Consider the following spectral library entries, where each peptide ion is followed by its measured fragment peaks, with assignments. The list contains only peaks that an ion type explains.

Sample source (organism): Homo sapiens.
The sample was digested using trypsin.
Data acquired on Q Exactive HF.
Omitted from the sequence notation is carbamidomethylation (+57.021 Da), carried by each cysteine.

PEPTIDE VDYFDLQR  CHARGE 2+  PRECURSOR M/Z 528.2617
120.081 88 imm(F)
136.076 100 imm(Y)
175.119 35 y(1)
187.108 29 a(2)
416.260 40 y(3)
531.287 39 y(4)
678.353 31 y(5)
841.418 37 y(6)
956.449 19 y(7)
Probability correct: 0.99

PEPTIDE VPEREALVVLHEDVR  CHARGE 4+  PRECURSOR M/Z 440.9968
102.056 7 imm(E)
110.072 76 imm(H)
158.093 6 y(1)-NH3
175.119 24 y(1)
251.151 8 LH internal
274.187 100 y(2)
328.160 32 y(5)^2
398.220 12 b(7)^2
518.257 22 y(4)
655.317 34 y(5)
696.367 38 PEREAL internal
768.390 19 y(6)
795.425 40 b(7)
894.495 37 b(8)
Probability correct: 0.99

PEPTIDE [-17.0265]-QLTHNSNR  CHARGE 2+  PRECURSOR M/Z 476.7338
101.071 13 imm(Q)
110.072 87 imm(H)
158.092 6 y(1)-NH3
175.119 53 y(1)
187.144 45 LT-CO internal
197.129 13 a(2)
211.118 6 TH-CO internal
215.140 5 LT internal
225.124 5 b(2)
239.113 7 TH internal
252.109 5 HN internal
305.638 6 y(5)-NH3^2
314.151 64 y(5)^2
364.674 27 y(6)^2
376.194 36 y(3)
435.234 23 a(4)
463.233 12 b(4)
468.223 24 parent-NH3^2
473.209 15 y(4)-NH3
490.238 100 y(4)
627.298 35 y(5)
728.345 5 y(6)
Probability correct: 0.99